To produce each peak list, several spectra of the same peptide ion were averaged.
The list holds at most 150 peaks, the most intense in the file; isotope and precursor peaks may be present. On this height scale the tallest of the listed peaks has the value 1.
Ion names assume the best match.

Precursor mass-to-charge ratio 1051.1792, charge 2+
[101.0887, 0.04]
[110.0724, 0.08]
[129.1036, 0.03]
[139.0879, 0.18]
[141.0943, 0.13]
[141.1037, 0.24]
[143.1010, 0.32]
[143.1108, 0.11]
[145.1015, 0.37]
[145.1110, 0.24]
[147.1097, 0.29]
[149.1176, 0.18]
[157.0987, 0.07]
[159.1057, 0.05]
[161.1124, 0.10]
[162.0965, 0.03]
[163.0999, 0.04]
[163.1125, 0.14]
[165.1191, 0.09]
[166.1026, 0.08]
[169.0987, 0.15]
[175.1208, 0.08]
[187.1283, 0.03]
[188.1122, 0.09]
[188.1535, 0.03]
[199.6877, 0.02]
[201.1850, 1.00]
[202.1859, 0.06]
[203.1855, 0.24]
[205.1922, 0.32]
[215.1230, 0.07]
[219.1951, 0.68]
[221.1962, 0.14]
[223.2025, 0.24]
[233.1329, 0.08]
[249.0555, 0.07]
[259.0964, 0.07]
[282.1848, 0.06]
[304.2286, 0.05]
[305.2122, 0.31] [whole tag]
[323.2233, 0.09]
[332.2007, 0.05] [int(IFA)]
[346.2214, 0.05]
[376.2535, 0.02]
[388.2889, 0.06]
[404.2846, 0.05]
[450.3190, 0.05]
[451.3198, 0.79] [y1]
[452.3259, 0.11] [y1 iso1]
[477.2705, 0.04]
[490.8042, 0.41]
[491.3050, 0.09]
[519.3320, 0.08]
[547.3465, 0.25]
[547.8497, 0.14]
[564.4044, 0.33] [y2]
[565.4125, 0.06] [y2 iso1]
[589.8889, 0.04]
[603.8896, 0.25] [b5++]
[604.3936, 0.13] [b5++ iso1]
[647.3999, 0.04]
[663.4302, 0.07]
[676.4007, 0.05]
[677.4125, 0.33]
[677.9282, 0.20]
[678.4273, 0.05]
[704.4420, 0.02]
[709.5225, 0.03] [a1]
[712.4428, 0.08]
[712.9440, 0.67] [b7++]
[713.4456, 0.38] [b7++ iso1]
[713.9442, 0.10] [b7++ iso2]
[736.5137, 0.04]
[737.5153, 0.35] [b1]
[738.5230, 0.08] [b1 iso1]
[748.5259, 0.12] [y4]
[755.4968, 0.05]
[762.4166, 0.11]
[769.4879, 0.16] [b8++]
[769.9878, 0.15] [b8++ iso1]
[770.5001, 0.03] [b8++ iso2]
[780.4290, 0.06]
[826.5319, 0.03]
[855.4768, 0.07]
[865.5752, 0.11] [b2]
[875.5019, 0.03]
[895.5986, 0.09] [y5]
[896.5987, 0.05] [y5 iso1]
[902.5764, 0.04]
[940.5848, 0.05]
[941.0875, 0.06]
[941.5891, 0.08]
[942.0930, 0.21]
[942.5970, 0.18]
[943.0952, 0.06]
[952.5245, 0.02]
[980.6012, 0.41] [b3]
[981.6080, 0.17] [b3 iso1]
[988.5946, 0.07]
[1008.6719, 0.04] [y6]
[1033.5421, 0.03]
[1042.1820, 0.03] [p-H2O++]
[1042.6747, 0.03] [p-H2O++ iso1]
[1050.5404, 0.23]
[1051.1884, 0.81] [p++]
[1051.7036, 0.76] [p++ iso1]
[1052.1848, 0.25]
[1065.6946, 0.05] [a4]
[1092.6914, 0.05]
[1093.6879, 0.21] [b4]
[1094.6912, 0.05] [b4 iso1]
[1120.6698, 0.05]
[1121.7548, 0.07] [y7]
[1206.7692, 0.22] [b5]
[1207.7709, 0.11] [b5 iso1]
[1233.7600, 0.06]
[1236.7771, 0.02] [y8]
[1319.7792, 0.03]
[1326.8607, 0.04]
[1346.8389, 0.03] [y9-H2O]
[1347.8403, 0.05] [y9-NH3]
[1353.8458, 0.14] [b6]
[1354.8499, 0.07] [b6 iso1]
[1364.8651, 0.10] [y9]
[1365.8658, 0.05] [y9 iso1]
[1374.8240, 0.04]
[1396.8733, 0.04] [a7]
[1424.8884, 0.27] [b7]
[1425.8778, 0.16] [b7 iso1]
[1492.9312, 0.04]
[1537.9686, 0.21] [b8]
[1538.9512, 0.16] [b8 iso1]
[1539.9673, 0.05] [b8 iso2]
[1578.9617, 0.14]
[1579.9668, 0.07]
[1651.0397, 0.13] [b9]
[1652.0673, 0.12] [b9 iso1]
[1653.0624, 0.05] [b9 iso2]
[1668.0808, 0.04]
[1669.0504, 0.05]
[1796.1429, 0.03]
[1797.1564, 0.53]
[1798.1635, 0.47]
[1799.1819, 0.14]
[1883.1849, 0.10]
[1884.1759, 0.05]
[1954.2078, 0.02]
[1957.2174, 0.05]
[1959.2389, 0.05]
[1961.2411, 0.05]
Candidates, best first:
#1 (+304.21)-K(+304.21)QDIIFAILK(+304.21): confident
Modified residues: an iTRAQ 8-plex tag on the N-terminus, an iTRAQ 8-plex tag on K1 and an iTRAQ 8-plex tag on K10 | Chemical formula: C78[13C]21H169N22[15N]3O23 | Monoisotopic mass: 2100.3439 Da | Explained intensity: 42% | From protein: Transcription termination factor Rho (rho, P0AG30) | Protein positions: 31-40 | Protein's organism: Escherichia coli | Order not fixed by the main ion series: none

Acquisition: The sample analysed here came from Escherichia coli. Fragmentation technique: HCD.